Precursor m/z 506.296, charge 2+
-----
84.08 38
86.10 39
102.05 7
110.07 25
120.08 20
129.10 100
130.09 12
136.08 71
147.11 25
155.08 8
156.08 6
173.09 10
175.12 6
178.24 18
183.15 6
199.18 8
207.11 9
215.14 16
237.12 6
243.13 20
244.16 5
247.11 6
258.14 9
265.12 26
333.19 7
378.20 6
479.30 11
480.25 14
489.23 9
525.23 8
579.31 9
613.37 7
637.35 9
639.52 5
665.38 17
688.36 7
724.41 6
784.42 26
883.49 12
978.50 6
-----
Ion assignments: 147.11 [y1], 637.35 [y5], 784.42 [y6], 883.49 [y7], 129.10 [y1-H2O], 130.09 [y1-NH3], 525.23 [int. FYAE(+14.02)], 84.08 [imm(K-NH3)], 86.10 [imm(L/I)], 120.08 [imm(F)], 136.08 [imm(Y)]
Putative peptide: KVFYAE(+14.02)LK, 85%
Modified residues: methylation on E6
Share of listed intensity explained: 55%
Cleavages seen: 4 of 7

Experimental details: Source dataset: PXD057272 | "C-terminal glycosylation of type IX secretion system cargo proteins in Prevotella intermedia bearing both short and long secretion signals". The sample was taken from Prevotella intermedia ATCC 25611 = DSM 20706. The sample: strain: ATCC 25611; medium: brain-heart infusion and tryptic soy broth with hemin, vitamin K and cysteine; time: 24 h growth. Digested with trypsin. Peptides were fragmented with HCD and the spectra were recorded on Orbitrap Fusion Lumos.